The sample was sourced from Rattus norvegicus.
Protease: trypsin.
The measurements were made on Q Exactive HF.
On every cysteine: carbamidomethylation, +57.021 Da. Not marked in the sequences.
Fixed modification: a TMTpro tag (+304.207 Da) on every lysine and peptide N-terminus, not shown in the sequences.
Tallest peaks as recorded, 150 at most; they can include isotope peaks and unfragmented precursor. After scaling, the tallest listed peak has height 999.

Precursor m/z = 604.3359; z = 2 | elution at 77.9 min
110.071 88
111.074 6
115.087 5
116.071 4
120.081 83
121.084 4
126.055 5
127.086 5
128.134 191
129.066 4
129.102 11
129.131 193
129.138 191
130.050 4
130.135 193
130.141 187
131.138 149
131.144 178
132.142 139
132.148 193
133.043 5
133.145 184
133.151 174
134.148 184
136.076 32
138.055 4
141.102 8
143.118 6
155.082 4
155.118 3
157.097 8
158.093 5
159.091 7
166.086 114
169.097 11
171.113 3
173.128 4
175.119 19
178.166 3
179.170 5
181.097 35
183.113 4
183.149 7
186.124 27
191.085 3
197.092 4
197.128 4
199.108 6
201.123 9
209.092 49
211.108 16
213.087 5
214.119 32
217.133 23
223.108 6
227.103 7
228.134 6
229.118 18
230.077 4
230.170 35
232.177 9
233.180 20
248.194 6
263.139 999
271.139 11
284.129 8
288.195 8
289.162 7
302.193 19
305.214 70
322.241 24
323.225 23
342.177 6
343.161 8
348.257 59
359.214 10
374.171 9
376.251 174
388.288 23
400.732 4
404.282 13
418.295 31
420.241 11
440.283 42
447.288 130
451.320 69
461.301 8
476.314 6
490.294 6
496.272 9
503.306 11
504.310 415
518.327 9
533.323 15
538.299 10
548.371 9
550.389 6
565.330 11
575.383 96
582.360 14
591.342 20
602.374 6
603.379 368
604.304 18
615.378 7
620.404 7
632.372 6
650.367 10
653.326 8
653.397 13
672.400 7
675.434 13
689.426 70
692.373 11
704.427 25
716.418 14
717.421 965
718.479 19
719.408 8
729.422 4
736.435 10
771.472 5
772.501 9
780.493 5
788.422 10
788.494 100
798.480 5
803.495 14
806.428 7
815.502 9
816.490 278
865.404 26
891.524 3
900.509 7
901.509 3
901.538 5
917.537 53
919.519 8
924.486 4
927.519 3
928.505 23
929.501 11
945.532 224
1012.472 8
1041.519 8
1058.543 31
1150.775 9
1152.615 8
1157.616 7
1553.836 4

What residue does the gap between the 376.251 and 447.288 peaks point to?
Spacing 71.037 -> alanine (A), residue mass 71.037.

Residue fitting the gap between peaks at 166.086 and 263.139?
They sit 97.053 apart, and that matches proline (P) (residue mass 97.053).

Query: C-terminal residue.
Phenylalanine, i.e. F.

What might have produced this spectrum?
AAGVNVEPF
Estimated confidence: 0.99
Other possibilities: none

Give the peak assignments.
F immonium 120.081
F immonium isotope 121.084
tag reporter 128.134
internal-AG 129.066
internal-GV-CO 129.102
tag reporter 129.131
tag reporter 129.138
tag reporter 130.135
tag reporter 130.141
tag reporter 131.138
tag reporter 131.144
tag reporter 132.142
tag reporter 132.148
tag reporter 133.145
tag reporter 133.151
tag reporter 134.148
internal-GV 157.097
y1 166.086
internal-VN-CO 186.124
internal-EP-CO 199.108
internal-VE-CO 201.123
internal-EP-H2O 209.092
internal-VE-H2O 211.108
internal-VN 214.119
internal-EP 227.103
internal-AGV 228.134
internal-VE 229.118
y2 263.139
internal-GVN 271.139
cleaved tag 305.214
internal-AGVN 342.177
internal-NVE 343.161
a1 348.257
y3-H2O 374.171
b1 376.251
b2 447.288
a3 476.314
b3 504.310
a5 689.426
b5 717.421
a6 788.494
b6-H2O 798.480
b6 816.490
a7 917.537
b7-H2O 927.519
b7-NH3 928.505
b7-NH3 isotope 929.501
b7 945.532

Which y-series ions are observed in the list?
y1 and y2.

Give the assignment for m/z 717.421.
The peak at m/z 717.421 comes from b5, that is, the first 5 residues (AAGVN), charge 1+.

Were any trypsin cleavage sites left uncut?
No, none.

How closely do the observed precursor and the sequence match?
Calc. m/z 604.3357, error +0.3 ppm.